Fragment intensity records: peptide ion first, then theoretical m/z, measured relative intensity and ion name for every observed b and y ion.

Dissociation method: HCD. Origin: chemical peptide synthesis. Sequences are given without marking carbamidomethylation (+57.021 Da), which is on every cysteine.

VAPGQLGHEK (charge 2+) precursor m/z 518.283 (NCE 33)
147.113 3 = y1
171.113 8 = b2
276.155 3 = y2
384.704 2 = y7++
413.214 3 = y3
433.230 100 = y8++
468.749 8 = y9++
470.236 9 = y4
583.320 9 = y5
711.378 5 = y6
768.400 23 = y7
865.453 27 = y8
936.490 1 = y9

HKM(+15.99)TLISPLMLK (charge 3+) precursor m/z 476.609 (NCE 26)
147.113 15 = y1
257.626 2 = b4++
260.197 6 = y2
266.161 3 = b2
301.191 25 = y5++
314.168 28 = b5++
344.707 18 = y6++
370.710 11 = b6++
391.237 9 = y3
413.197 4 = b3
414.226 7 = b7++
462.752 2 = b8++
504.321 6 = y4
514.244 4 = b4
519.294 19 = b9++
584.815 8 = b10++
601.374 64 = y5
627.328 22 = b5
641.357 3 = b11++
645.880 1 = y11++
688.406 100 = y6
740.412 8 = b6
801.490 55 = y7
827.444 1 = b7
914.574 2 = y8

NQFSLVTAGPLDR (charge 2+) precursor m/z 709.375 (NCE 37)
175.119 49 = y1
243.109 76 = b2
290.146 3 = y2
390.177 26 = b3
477.209 6 = b4
500.283 13 = y4
557.304 43 = y5
628.341 34 = y6
729.389 100 = y7
828.457 75 = y8
941.541 38 = y9
1028.573 79 = y10
1175.642 70 = y11

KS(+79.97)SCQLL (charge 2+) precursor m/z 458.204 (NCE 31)
132.102 100 = y1
245.186 32 = y2
272.085 4 = b4++
296.101 5 = b2
336.115 4 = b5++
383.133 3 = b3
392.657 3 = b6++
543.163 20 = b4
671.222 78 = b5
784.306 13 = b6

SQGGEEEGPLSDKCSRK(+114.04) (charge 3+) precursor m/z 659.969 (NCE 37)
216.098 67 = b2
261.156 6 = y1
273.119 14 = b3
417.257 4 = y2
454.224 6 = y6++
497.740 17 = y7++
504.289 24 = y3
554.282 7 = y8++
602.809 46 = y9++
631.320 90 = y10++
664.320 53 = y4
695.841 30 = y11++
760.362 23 = y12++
792.414 68 = y5
824.883 12 = y13++
853.394 14 = y14++
881.905 66 = y15++
907.441 39 = y6
994.473 100 = y7
1107.557 24 = y8
1204.610 47 = y9
1261.632 57 = y10
1390.674 18 = y11

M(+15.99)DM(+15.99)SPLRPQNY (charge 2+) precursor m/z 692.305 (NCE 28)
182.081 6 = y1
263.070 30 = b2
296.124 17 = y2
410.105 28 = b3
424.183 2 = y3
432.191 3 = b7++
444.240 6 = y7++
480.717 1 = b8++
497.137 22 = b4
521.235 74 = y4
544.747 9 = b9++
561.274 6 = y9++
594.190 1 = b5
601.768 19 = b10++
677.337 37 = y5
707.274 7 = b6
790.421 7 = y6
863.375 73 = b7
887.473 100 = y7
960.428 1 = b8
974.505 58 = y8
1088.486 15 = b9
1121.541 17 = y9
1202.529 2 = b10
1236.568 8 = y10

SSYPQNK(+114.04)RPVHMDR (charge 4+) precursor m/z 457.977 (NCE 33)
175.071 8 = b2
175.119 16 = y1
279.626 2 = y4++
290.146 1 = y2
421.186 5 = y3
455.737 3 = y7++
465.574 1 = y10+++
497.925 100 = y11+++
552.279 9 = y12+++
558.245 4 = y4
576.806 5 = y8++
633.828 29 = y9++
697.857 33 = y10++
746.383 37 = y11++
754.366 5 = y6

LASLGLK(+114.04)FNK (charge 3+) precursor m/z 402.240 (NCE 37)
131.081 21 = y2++
147.113 40 = y1
185.128 57 = b2
261.156 76 = y2
272.160 17 = b3
382.227 8 = y5++
408.224 100 = y3
442.266 4 = b5
467.279 2 = y7++
650.362 41 = y4
763.446 37 = y5
820.468 52 = y6
933.552 4 = y7

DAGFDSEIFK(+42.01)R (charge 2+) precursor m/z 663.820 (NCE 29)
175.119 16 = y1
187.071 27 = b2
244.093 45 = b3
345.224 11 = y2
391.161 9 = b4
492.293 42 = y3
506.188 5 = b5
542.277 2 = y8++
605.377 37 = y4
722.263 3 = b7
734.420 22 = y5
821.452 56 = y6
835.347 2 = b8
936.479 100 = y7
1083.547 15 = y8
1140.568 25 = y9

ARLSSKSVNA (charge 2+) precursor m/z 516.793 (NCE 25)
204.098 78 = y2
228.146 9 = b2
303.166 12 = y3
322.198 5 = b6++
341.230 5 = b3
390.198 10 = y4
415.248 46 = b8++
428.262 11 = b4
472.270 67 = b9++
481.275 100 = y9++
515.294 10 = b5
643.389 48 = b6
692.357 8 = y7
730.421 19 = b7
805.441 8 = y8
829.489 99 = b8

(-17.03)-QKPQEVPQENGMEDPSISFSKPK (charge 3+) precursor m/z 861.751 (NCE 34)
147.113 11 = y1
169.097 2 = b3++
240.134 23 = b2
244.166 41 = y2
337.187 6 = b3
372.261 14 = y3
459.293 14 = y4
465.246 9 = b4
495.785 21 = y9++
553.298 3 = y10++
581.280 5 = b10++
594.288 24 = b5
606.361 13 = y5
609.791 15 = b11++
683.340 2 = y12++
693.357 100 = b6
790.409 5 = b7
806.477 12 = y7
893.509 19 = y8
918.468 11 = b8
945.931 6 = b17++
990.562 62 = y9
1047.510 7 = b9
1105.589 13 = y10
1161.553 3 = b10
1218.575 11 = b11
1234.631 11 = y11
1422.693 4 = y13
1593.685 4 = b14